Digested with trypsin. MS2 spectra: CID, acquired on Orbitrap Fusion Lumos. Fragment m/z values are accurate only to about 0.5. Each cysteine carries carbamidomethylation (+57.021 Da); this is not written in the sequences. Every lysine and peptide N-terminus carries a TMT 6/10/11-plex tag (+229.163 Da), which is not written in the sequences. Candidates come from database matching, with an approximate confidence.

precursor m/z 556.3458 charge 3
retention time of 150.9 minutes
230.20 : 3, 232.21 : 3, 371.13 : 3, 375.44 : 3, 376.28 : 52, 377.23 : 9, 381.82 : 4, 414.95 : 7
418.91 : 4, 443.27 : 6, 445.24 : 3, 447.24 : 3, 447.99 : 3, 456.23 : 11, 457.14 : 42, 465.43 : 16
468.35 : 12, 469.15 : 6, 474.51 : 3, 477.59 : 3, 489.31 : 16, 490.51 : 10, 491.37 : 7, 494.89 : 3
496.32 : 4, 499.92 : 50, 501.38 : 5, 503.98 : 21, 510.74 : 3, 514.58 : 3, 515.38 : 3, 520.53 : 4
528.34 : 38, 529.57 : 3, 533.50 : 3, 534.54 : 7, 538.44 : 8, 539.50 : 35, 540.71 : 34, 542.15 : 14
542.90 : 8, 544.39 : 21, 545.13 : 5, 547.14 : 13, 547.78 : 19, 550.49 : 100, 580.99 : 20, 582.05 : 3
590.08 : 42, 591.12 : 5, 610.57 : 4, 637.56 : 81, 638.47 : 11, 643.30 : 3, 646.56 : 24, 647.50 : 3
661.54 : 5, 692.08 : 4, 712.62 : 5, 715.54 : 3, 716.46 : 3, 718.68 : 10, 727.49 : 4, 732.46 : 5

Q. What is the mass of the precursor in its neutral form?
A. The neutral mass is 1666.016 Da, from (m/z − 1.00728) × 3.

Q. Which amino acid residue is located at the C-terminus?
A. Lysine [K].

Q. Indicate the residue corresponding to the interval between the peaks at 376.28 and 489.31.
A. The spacing of 113.03 matches leucine or isoleucine (L/I), whose residue mass is 113.08.

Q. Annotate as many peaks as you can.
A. 376.28 [y1 +K]; 489.31 [y2 +L]; 661.54 [y4 +AT]; 732.46 [y5 +A]; 468.35 [b6(2+)]; 503.98 [b7(2+) +A]; 539.50 [b8(2+) +A]; 590.08 [b9(2+) +T]; 646.56 [b10(2+) +L]; 580.99 [b9-H2O(2+)]; 637.56 [b10-H2O(2+)]; 550.49 [prec-H2O(3+)]; 377.23 [y1 iso1]

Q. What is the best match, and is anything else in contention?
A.
1. HIQDIVAATLK | 0.90

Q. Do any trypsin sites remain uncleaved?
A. None were missed.

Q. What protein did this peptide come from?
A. Aldehyde oxidase 1 (Aox1, Q9Z0U5), residues 775 to 785.

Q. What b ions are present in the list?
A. b6, b7, b8, b9 and b10.